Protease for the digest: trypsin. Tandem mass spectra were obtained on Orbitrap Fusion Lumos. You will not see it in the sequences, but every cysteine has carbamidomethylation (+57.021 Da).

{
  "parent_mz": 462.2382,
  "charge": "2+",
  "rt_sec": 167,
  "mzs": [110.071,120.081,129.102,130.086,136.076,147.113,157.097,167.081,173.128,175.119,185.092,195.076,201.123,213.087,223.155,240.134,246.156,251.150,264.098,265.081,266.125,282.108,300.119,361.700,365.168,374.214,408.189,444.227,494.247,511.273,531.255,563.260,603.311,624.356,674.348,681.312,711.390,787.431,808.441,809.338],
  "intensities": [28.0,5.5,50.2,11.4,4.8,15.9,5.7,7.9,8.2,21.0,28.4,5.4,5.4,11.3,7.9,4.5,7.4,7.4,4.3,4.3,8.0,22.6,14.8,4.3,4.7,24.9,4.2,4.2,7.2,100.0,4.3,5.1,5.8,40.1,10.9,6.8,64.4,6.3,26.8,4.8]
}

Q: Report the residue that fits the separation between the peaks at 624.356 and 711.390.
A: gap=87.034; residue=serine (S); residue mass=87.032

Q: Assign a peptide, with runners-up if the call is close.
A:
1) DPSIHQAR - 99%

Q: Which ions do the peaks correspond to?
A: 175.119 [y1], 246.156 [y2], 374.214 [y3], 511.273 [y4], 624.356 [y5], 711.390 [y6], 808.441 [y7], 213.087 [b2], 300.119 [b3], 494.247 [y4-NH3], 195.076 [b2-H2O], 282.108 [b3-H2O], 185.092 [a2], 173.128 [internal SI-CO], 201.123 [internal SI], 223.155 [internal IH-CO], 251.150 [internal IH], 266.125 [internal HQ], 110.071 [imm. H]

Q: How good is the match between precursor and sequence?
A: The theoretical m/z is 462.2383, which gives an error of -0.2 ppm.

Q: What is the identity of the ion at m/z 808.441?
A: The annotation at m/z 808.441 is y7, which stands for the last 7 residues (PSIHQAR), charge 1+.

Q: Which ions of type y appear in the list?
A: y1, y2, y3, y4, y5, y6 and y7.